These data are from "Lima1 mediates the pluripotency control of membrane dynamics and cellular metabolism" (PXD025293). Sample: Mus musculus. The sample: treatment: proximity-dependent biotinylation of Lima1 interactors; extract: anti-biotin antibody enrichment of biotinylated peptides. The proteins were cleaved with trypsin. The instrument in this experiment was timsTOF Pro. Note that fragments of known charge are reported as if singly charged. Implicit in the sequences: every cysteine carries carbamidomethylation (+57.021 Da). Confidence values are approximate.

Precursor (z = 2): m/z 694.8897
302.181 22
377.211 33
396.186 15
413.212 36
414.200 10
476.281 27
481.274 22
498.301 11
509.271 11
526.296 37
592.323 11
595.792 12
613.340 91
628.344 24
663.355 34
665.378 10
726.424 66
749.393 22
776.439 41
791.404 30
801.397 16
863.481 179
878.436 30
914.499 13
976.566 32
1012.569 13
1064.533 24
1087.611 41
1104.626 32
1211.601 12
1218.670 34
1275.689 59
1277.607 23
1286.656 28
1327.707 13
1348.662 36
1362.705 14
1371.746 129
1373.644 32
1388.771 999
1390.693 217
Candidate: LGNQIHLHVTTR
Estimated probability: 99%
Formula: C60H101N21O17
Calculated monoisotopic mass: 1387.7684 Da
Explained intensity: 69%
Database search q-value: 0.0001
From protein: Translation initiation factor eIF2B subunit epsilon (Eif2b5, Q8CHW4)
Precursor neutral mass: 1387.765 Da
Peptide ends: one end was not made by the enzyme
Residues whose order the peaks leave open: T10-R12
Matched peaks:
302.181 22 ?
377.211 33 y3
396.186 15 b4-NH3
413.212 36 b4
414.200 10 ?
476.281 27 y4
481.274 22 ?
498.301 11 a5
509.271 11 b5-NH3
526.296 37 b5
592.323 11 ?
595.792 12 ?
613.340 91 y5
628.344 24 ?
663.355 34 b6
665.378 10 ?
726.424 66 y6
749.393 22 ?
776.439 41 b7
791.404 30 ?
801.397 16 ?
863.481 179 y7
878.436 30 ?
914.499 13 ?
976.566 32 y8
1012.569 13 b9
1064.533 24 ?
1087.611 41 ?
1104.626 32 y9
1211.601 12 ?
1218.670 34 y10
1275.689 59 y11
1277.607 23 ?
1286.656 28 ?
1327.707 13 ?
1348.662 36 ?
1362.705 14 ?
1371.746 129 ?
1373.644 32 ?
1388.771 999 p
1390.693 217 ?